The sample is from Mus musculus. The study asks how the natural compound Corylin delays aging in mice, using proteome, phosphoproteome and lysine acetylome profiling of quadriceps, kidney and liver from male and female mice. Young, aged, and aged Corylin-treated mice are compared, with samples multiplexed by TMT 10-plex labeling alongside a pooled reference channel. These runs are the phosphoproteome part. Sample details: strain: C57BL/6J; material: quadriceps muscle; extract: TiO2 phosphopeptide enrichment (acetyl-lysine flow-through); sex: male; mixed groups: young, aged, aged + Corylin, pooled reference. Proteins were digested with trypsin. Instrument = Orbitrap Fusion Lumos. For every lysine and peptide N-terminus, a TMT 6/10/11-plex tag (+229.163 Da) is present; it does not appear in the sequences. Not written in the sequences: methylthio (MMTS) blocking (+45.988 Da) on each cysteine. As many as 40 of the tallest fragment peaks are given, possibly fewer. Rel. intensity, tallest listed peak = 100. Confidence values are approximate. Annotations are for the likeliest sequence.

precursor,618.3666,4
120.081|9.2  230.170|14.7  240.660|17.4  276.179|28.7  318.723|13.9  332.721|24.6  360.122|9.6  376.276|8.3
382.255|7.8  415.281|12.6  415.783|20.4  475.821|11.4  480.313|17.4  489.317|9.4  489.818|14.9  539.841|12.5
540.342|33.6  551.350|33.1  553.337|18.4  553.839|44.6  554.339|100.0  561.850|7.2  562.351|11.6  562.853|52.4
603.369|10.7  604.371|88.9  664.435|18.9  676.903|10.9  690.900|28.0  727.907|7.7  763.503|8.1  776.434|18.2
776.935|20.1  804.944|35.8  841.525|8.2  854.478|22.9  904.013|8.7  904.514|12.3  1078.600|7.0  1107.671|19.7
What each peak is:
y7: 841.53
y13 2+: 727.91
y14 2+: 776.43
y15 2+: 804.94
y16 2+: 854.48
y17 2+: 904.01
b2: 480.31
b2 2+: 240.66
b3: 551.35
b3 2+: 276.18
b4: 664.44
b4 2+: 332.72
b5: 763.50
b5 2+: 382.26
cleaved tag: 230.17
y14 2+ 13C: 776.94
y17 2+ 13C: 904.51
Proposed peptide: LHALVVGPGLGRDDLLLNNVR (0.90)
Molecular formula: C107[13C]4H189N32[15N]O30
Calculated monoisotopic mass: 2469.4383 Da
Matched intensity: 35%
Taxon: Mus musculus